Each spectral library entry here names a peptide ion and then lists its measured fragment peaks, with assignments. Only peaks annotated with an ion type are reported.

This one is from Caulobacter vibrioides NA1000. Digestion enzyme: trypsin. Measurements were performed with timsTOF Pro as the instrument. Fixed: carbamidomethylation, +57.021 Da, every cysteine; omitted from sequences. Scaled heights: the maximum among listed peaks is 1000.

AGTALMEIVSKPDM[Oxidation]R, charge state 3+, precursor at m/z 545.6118
(283.143 69) [b4-H2O] (301.147 56) [b4] (374.174 56) [internal LME] (396.218 60) [b5-H2O] (481.258 128) [y8^2] (534.233 293) [y4] (656.305 130) [b7-H2O] (667.843 1000) [y11^2] (674.313 55) [b7] (749.359 131) [y6]
(753.885 68) [y13^2] (784.435 144) [y7-CH4SO] (848.434 265) [y7] (961.520 82) [y8] (1221.593 877) [y10] (1405.720 598) [y12]
Probability correct: 99%

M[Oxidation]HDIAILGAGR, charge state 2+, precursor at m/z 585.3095
(285.102 39) [b2] (336.129 30) [b3-CH4SO] (360.199 54) [y4] (382.119 15) [b3-H2O] (400.131 95) [b3] (449.217 31) [b4-CH4SO] (473.284 120) [y5] (502.790 10) [y10-H2O^2] (511.790 61) [y10^2] (513.216 95) [b4]
(553.307 61) [p-CH4SO^2] (576.303 19) [p-H2O^2] (657.400 82) [y7] (669.334 14) [a6] (697.343 19) [b6] (746.423 20) [b7-CH4SO] (770.488 196) [y8] (810.417 20) [b7] (885.516 349) [y9] (1169.608 1000) [p]
Probability correct: 99%

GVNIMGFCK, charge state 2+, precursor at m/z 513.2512
(271.139 311) [b3] (289.130 44) [y2-H2O] (307.140 279) [y2] (359.172 58) [internal NIM] (365.127 74) [internal GFC] (454.209 74) [y3] (496.170 34) [internal MGFC] (511.232 686) [y4] (515.263 45) [b5] (642.271 1000) [y5]
(755.358 503) [y6] (852.373 76) [y7-NH3] (869.405 619) [y7]
Probability correct: 99%